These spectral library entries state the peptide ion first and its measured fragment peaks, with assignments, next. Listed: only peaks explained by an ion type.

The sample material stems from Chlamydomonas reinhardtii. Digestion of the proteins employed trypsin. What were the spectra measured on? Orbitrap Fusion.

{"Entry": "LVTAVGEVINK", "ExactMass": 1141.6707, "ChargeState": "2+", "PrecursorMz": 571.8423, "Mz": [129.102, 147.113, 185.165, 213.159, 254.150, 261.156, 272.160, 286.139, 314.207, 367.233, 374.239, 473.308, 484.312, 506.293, 562.837, 659.372, 758.440, 829.478, 930.525], "ab": [0.095, 0.101, 1.000, 0.504, 0.076, 0.141, 0.080, 0.096, 0.168, 0.114, 0.118, 0.108, 0.105, 0.066, 0.153, 0.581, 0.423, 0.162, 0.678], "annotation": ["y1-H2O", "y1", "a2", "b2", "internal-VTA-H2O", "y2", "internal-VTA", "internal-VGE", "b3", "b4-H2O", "y3", "y4", "b5", "y10-H2O(2+)", "precursor-H2O(2+)", "y6", "y7", "y8", "y9"]}
ID confidence: 0.99

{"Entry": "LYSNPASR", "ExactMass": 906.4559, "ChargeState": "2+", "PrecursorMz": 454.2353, "Mz": [136.076, 175.119, 215.624, 249.159, 277.154, 430.240, 544.283, 628.307, 631.315, 646.316, 794.378], "ab": [0.517, 0.101, 0.071, 0.607, 0.134, 0.201, 0.130, 0.095, 1.000, 0.477, 0.236], "annotation": ["Y immonium", "y1", "y4(2+)", "a2", "b2", "y4", "y5", "b6-H2O", "y6", "b6", "y7"]}
ID confidence: 0.99